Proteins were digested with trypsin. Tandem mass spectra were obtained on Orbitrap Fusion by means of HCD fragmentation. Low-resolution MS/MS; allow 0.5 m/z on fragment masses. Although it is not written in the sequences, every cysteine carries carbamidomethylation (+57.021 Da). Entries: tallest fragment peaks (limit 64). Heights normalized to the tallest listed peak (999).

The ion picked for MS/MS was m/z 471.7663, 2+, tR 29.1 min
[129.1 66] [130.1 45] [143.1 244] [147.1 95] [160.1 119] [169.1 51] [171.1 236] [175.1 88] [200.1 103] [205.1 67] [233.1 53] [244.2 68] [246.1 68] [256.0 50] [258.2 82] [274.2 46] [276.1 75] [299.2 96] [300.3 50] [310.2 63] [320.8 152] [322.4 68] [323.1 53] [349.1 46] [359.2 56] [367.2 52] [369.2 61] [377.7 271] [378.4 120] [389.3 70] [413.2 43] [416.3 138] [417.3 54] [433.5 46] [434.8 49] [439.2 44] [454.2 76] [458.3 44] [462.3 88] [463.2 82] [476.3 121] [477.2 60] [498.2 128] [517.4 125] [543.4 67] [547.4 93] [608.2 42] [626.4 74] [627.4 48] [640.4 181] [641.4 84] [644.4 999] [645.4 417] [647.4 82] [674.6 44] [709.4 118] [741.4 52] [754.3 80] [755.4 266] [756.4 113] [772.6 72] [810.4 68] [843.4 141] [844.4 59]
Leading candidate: VAQPASLEK 0.99
PTMs: none; Theoretical neutral mass: 941.5182 Da; Mass error: -0.2 ppm; Measured neutral mass: 941.518 Da; Order not fixed by the main ion series: none
Annotation: y1+ = 147.1 | y2+ = 276.1 | y3+ = 389.3 | y4+ = 476.3 | y5+ = 547.4 | y5++ = 274.2 | y6+ = 644.4 | y8+ = 843.4 | b2+ = 171.1 | b3+ = 299.2 | y1-H2O+ = 129.1 | y2-H2O+ = 258.2 | y4-H2O+ = 458.3 | y6-H2O+ = 626.4 | y7-NH3+ = 755.4 | a2+ = 143.1 | a5+ = 439.2 | y6+ isotope = 645.4 | y7-NH3+ isotope = 756.4 | y8+ isotope = 844.4